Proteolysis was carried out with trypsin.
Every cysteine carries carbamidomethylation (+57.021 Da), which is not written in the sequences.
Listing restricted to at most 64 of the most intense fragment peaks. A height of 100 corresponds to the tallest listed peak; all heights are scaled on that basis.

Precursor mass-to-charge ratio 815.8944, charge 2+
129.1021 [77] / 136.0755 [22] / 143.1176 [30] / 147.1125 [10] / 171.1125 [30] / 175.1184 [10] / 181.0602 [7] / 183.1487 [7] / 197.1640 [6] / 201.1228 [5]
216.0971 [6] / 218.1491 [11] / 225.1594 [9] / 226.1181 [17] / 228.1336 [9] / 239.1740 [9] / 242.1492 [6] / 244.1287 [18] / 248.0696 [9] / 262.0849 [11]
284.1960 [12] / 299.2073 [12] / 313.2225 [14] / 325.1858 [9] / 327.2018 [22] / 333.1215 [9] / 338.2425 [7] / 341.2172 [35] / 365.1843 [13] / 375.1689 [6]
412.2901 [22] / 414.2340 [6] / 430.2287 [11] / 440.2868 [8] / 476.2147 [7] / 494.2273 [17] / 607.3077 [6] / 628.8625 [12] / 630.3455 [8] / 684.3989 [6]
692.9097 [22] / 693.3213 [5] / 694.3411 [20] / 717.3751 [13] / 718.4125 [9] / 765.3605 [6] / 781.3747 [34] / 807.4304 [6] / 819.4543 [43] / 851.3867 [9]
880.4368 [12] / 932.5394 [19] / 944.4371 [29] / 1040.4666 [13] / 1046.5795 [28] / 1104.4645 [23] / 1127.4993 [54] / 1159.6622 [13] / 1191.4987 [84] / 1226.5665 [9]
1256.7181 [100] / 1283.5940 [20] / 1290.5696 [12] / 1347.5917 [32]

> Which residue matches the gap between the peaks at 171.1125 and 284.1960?
They sit 113.0835 apart, and that matches leucine or isoleucine (L/I) (residue mass 113.0841).

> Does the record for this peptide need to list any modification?
Yes; oxidation on M13.

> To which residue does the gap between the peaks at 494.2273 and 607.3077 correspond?
Peak-to-peak difference 113.0804; matches leucine or isoleucine (L/I), residue mass 113.0841.

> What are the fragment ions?
129.1021 → y1-H2O
136.0755 → Y immonium
143.1176 → a2
147.1125 → y1
171.1125 → b2
201.1228 → y2-NH3
218.1491 → y2
226.1181 → internal GVS-H2O
244.1287 → internal GVS
284.1960 → b3
313.2225 → a4
341.2172 → b4
365.1843 → y3
412.2901 → a5
430.2287 → y4-CH4SO
440.2868 → b5
476.2147 → y4-H2O
494.2273 → y4
607.3077 → y5
630.3455 → y6-CH4SO
694.3411 → y6
717.3751 → y7-CH4SO
781.3747 → y7
880.4368 → y8-CH4SO
944.4371 → y8
1040.4666 → y9-CH4SO
1104.4645 → y9
1127.4993 → y10-CH4SO
1191.4987 → y10
1226.5665 → y11-CH4SO
1283.5940 → y12-CH4SO
1290.5696 → y11
1347.5917 → y12

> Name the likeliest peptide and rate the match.
GIIGVSCYSSIEM[Oxidation]AK
Chance of being right: 0.99
Apparently also in the isolation window: MDKPLNITTIETVR, 2+, precursor 815.95. Ions: y1 175.1184, b3 375.1689, y6 718.4125, y7 819.4543, y8 932.5394, y9 1046.5795, y10 1159.6622, y11 1256.7181